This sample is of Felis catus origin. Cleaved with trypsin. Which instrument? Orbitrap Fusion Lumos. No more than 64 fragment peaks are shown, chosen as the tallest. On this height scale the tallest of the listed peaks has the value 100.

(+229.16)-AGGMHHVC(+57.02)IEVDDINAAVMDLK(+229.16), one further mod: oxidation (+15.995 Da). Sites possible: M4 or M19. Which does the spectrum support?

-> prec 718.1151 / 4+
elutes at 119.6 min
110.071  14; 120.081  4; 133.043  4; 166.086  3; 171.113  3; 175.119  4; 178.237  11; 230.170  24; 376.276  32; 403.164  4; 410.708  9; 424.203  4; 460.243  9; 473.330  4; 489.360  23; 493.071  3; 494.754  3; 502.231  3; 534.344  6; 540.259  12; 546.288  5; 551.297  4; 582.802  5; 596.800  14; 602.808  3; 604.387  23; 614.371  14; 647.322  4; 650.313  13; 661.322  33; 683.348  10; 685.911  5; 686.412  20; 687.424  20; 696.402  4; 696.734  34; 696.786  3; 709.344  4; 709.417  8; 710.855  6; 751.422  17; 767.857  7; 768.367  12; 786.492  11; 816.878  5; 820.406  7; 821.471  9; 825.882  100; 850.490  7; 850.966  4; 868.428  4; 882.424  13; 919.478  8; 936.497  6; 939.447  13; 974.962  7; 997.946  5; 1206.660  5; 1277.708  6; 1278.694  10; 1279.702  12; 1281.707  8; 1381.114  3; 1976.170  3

The site is M19: (+229.16)-AGGMHHVC(+57.02)IEVDDINAAVM(+15.99)DLK(+229.16). ion(s): b10++ at 661.322, y4 at 751.422 and b13++ at 825.882 | fits: M19 | does not fit: M4.

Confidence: 0.99
Peaks accounted for:
110.071,imm H
133.043,imm C(cam)
171.113,internal AV
230.170,tag ion
376.276,y1
403.164,internal C(+57.02)IE
410.708,b6++
460.243,b7++
489.360,y2
502.231,internal VC(+57.02)IE
540.259,b8++
546.288,b4
596.800,b9++
604.387,y3
650.313,b16+++
661.322,b10++
683.348,b5
687.424,y4-CH4SO
710.855,b11++
751.422,y4
768.367,b12++
786.492,y5-CH4SO
816.878,b13-H2O++
820.406,b6
825.882,b13++
850.490,y5
882.424,b14++
919.478,b7
939.447,b15++
974.962,b16++